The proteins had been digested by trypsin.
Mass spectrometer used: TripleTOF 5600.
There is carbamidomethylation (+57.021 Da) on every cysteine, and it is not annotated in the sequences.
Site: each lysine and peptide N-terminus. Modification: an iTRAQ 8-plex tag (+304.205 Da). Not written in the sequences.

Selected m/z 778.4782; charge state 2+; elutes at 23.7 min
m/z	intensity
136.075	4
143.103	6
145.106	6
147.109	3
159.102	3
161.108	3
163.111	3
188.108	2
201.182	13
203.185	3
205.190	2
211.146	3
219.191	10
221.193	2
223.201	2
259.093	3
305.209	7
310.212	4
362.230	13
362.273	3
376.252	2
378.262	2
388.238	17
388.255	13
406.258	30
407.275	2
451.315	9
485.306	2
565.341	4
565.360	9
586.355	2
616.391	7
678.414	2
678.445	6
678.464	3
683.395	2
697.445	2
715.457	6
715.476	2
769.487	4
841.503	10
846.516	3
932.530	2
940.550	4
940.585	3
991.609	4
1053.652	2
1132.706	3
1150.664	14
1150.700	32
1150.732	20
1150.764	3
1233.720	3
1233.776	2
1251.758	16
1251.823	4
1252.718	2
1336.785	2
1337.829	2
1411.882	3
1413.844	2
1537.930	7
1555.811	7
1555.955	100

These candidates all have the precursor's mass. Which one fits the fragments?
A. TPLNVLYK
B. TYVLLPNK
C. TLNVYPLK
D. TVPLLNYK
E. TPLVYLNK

It is E, TPLVYLNK.

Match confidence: secure, 99%
Matched peaks:
- 1555.955: p
- 1150.700: y7
- 406.258: b1
- 841.503: y4
- 565.360: y2
- 451.315: y1
- 616.391: b3
- 305.209: intact tag
- 715.457: b4
- 678.445: y3
- 769.487: p-18(2+)
- 310.212: internal PLV
- 991.609: b6
- 136.075: immonium Y
- 940.585: y5
- 485.306: b2-18
- 378.262: a1
- 697.445: b4-18
- 586.355: internal PLVYL
- 1053.652: y6